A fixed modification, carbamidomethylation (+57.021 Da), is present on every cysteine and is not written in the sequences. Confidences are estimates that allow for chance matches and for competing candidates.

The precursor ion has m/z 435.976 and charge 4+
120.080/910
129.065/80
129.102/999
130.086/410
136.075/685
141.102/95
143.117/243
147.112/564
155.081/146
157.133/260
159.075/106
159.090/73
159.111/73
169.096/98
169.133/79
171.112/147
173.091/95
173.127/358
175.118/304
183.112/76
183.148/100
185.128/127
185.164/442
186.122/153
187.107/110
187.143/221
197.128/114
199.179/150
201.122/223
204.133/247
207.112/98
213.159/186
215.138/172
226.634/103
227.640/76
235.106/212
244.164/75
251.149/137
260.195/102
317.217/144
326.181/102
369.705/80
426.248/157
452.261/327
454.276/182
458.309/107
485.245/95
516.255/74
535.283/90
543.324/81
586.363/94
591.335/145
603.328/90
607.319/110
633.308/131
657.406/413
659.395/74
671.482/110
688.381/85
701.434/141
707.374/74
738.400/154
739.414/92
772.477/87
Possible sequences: {"EALRM[+15.9949]GSEIFHHLGK": 0.99}
Mods: oxidation on M5 | Formula: C76H121N23O22S | Theoretical neutral mass: 1739.8777 Da | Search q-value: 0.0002 | Observed mass: 1739.875 Da | Order taken from the database: E1-E8
Matched peaks:
imm. F	120.080
y1-H2O	129.102
y1-NH3	130.086
y1	147.112
y3 2+	159.111
a2	173.091
y2-H2O	186.122
y2-NH3	187.107
y2	204.133
b4-H2O 2+	226.634
y4 2+	227.640
y3	317.217
y6 2+	369.705
y7 2+	426.248
b4-H2O	452.261
y4	454.276
y5	591.335
y6	738.400

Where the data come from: Enzyme: trypsin. Instrument: Q Exactive Plus; fragmentation: HCD.